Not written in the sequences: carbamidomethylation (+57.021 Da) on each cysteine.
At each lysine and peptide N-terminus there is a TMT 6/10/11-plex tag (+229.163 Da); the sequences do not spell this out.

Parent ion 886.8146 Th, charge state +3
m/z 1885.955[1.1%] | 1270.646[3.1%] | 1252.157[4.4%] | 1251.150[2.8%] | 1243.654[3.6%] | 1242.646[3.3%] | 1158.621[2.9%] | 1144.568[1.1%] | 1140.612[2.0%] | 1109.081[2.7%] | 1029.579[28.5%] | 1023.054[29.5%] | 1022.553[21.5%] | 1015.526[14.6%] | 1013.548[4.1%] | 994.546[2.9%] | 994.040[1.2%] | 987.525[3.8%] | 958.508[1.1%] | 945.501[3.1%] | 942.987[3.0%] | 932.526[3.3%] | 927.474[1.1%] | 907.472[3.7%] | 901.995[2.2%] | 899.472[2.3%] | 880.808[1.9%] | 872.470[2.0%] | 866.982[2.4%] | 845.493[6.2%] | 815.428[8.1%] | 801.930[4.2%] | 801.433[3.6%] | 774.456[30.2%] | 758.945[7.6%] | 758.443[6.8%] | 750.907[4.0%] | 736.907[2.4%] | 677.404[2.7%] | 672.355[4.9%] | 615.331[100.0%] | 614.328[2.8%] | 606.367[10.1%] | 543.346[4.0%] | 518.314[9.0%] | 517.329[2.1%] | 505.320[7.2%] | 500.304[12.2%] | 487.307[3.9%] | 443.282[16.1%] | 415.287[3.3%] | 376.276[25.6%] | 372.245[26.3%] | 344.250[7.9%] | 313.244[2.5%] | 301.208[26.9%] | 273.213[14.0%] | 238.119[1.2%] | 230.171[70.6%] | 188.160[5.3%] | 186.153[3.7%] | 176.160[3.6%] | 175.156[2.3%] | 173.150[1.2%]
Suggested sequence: AAAGDGPSASEKEPSAPATEK
Certainty: 99%
Mods: only the fixed ones
Formula: C105[13C]12H191N26[15N]3O40
Mass error: +3.9 ppm
Intensity explained: 83%
Bond coverage: 18 of 20
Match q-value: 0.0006
Species: Mus musculus
Measured neutral mass: 2657.422 Da
Order not fixed by the main ion series: P7-S8, S10-E11
Annotation: b5 615.331, whole tag 230.171, y5 774.456, y16(2+) iso1 1023.054, y8 1029.579, b1 301.208, b2 372.245, y1 376.276, y16(2+) 1022.553, b3 443.282, a1 273.213, b4 500.304, y3 606.367, b13(2+) 815.428, a2 344.250, y10(2+) iso1 758.945, y2 505.320, y10(2+) 758.443, y6 845.493, b6 672.355, y16-18(2+) 1013.548, b12(2+) 750.907, y2-18 487.307, b15(2+) 907.472, y7 932.526, a3 415.287, b16(2+) 942.987, y9 1158.621, y4 677.404, y13(2+) 901.995, y9-18 1140.612, precursor-18(3+) 880.808, y15(2+) 994.040, b9 927.474

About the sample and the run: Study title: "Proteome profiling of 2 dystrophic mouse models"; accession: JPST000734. The biological source of the sample is Mus musculus. Experimental condition: strain: C57BL/6 background; material: tibialis anterior muscle; health: mixed: healthy and Duchenne muscular dystrophy models; time: 16 weeks of age; multiplexed genotypes: wild type, mdx, mdx52 (3 mice each); fraction: IEF fraction 39. Protease used: trypsin. Mass spectrometer: Q Exactive. Fragmentation method: HCD.